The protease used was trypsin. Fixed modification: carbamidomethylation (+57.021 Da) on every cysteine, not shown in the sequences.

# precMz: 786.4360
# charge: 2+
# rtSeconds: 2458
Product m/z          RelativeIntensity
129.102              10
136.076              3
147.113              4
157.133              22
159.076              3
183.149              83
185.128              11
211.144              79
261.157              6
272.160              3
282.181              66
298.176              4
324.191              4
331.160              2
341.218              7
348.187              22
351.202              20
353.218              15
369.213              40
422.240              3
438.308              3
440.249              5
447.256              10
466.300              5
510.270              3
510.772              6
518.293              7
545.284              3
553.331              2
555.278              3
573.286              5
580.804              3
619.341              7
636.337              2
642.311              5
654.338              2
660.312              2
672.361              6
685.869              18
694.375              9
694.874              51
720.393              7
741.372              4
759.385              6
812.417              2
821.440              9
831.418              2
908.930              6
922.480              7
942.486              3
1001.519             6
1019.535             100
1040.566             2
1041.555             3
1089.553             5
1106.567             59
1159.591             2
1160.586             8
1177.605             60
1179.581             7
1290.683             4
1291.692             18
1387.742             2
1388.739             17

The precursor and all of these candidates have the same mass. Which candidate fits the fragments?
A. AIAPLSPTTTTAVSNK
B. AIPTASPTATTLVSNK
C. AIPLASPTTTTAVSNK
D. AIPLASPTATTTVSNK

Answer C: AIPLASPTTTTAVSNK. How many b and y ions does each candidate match? 18 for A, 9 for B, 20 for C and 17 for D.

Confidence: 99%
Fragment ions: {"129.102": "y1-H2O", "147.113": "y1", "157.133": "a2", "159.076": "int(AS)", "183.149": "int(IP-CO)", "185.128": "b2", "211.144": "int(IP)", "261.157": "y2", "272.160": "int(LAS)", "282.181": "b3", "331.160": "y3-NH3", "348.187": "y3", "369.213": "int(PLAS)", "438.308": "a5", "447.256": "y4", "466.300": "b5", "510.270": "y10++", "518.293": "y5", "553.331": "b6", "573.286": "int(PTTTTA)", "619.341": "y6", "694.375": "y14++", "720.393": "y7", "821.440": "y8", "922.480": "y9", "1001.519": "y10-H2O", "1019.535": "y10", "1106.567": "y11", "1159.591": "y12-H2O", "1160.586": "y12-NH3", "1177.605": "y12", "1290.683": "y13", "1387.742": "y14"}